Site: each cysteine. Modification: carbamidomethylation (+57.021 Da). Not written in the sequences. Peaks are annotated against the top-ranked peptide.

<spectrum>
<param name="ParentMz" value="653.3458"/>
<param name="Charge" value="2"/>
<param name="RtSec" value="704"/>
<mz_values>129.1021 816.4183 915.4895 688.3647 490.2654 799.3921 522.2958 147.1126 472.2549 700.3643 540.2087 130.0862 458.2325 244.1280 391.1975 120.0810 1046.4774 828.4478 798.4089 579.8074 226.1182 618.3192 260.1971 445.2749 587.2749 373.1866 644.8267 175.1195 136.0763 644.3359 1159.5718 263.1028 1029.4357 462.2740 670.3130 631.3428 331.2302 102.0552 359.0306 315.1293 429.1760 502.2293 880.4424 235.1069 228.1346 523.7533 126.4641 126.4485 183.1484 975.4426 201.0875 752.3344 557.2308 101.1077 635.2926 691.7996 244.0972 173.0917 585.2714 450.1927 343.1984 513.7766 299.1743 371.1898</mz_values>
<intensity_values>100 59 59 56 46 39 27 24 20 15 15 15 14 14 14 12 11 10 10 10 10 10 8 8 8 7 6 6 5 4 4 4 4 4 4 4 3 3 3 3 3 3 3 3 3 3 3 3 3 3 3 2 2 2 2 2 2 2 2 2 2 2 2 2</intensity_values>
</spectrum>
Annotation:
147.11	y1 +K
260.20	y2 +I
331.23	y3 +A
445.27	y4 +N
631.34	y6 +GE
688.36	y7 +G
816.42	y8 +Q
915.49	y9 +V
522.30	y10^2+ +K
579.81	y11^2+ +D
263.10	b2 +FD
391.20	b3 +K
490.27	b4 +V
618.32	b5 +Q
975.44	b9
1046.48	b10 +A
523.75	b10^2+
1159.57	b11 +I
129.10	y1-18
130.09	y1-17
798.41	y8-18
799.39	y8-17
513.78	y10-17^2+
373.19	b3-18
472.25	b4-18
235.11	a2
462.27	a4
644.34	p-18^2+
644.83	p-17^2+
228.13	int. VQ
244.13	int. DK
343.20	int. DKV
101.11	Imm-K
102.06	Imm-E
120.08	Imm-F
Suggested sequence: FDKVQGGENAIK (prob. 99%)
Modified residues: none | Formula: C57H92N16O19 | Mass error: +3.5 ppm | Backbone bonds with an ion: 10 of 11 | Protein match: RRM domain-containing protein (SMACR_07222, A0A8S8ZR36) | Species: Sordaria macrospora | Measured neutral mass: 1304.677 Da
Likely also present: AENYKIEPADR, 2+, precursor 653.33. Ions: y1 175.12, b2 201.09, b3 315.13, y4 458.23, y5 587.27, y6 700.36

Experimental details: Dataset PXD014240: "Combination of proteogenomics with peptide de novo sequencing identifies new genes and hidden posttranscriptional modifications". Sample: Sordaria macrospora. The sample: strain: R19027 (wild type); genotype: wild type; genome: PRJNA391581; material: mycelium; time: 7 days; medium: BMM liquid medium; method: trypsin digestion, pH 8. Enzymatic digestion was performed using trypsin.